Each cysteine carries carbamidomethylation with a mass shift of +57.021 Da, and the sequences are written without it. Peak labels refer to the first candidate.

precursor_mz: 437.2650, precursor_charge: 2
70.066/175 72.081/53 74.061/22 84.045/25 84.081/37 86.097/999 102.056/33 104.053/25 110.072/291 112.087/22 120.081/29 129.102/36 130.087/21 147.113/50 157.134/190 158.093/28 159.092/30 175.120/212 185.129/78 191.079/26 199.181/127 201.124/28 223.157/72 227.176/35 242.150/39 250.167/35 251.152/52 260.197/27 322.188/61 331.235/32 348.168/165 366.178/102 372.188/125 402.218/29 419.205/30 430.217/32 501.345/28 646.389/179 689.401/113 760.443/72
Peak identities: 84.081 [imm. K-NH3], 86.097 [imm. L/I], 104.053 [imm. M], 129.102 [y1-H2O], 130.087 [y1-NH3], 147.113 [y1], 157.134 [a2], 185.129 [b2], 242.150 [b3], 260.197 [y2], 331.235 [y3], 402.218 [a5], 430.217 [b5], 501.345 [y5], 689.401 [y7], 760.443 [y8]
Proposed peptides:
  LAGMGLALK (confidence 99%)
Formula: C39H72N10O10S | Precursor error: +0.1 ppm | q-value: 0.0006 | Source protein: DNA-directed RNA polymerase subunit alpha (rpoA, A0ABY3Z5Y0) | Position in protein: 301-309 | Protein's organism: Streptomyces rimosus | Neutral mass: 872.515 Da | Stretches of unproven order: none

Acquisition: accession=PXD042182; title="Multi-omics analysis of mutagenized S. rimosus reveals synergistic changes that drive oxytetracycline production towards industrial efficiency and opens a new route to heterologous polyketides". The biological material was derived from Streptomyces rimosus subsp. rimosus. The sample: material: cells. Proteolytic enzyme: trypsin. Which instrument? Q Exactive HF. The peak lists were processed by MaxQuant, which moves fragments of known charge to their 1+ m/z.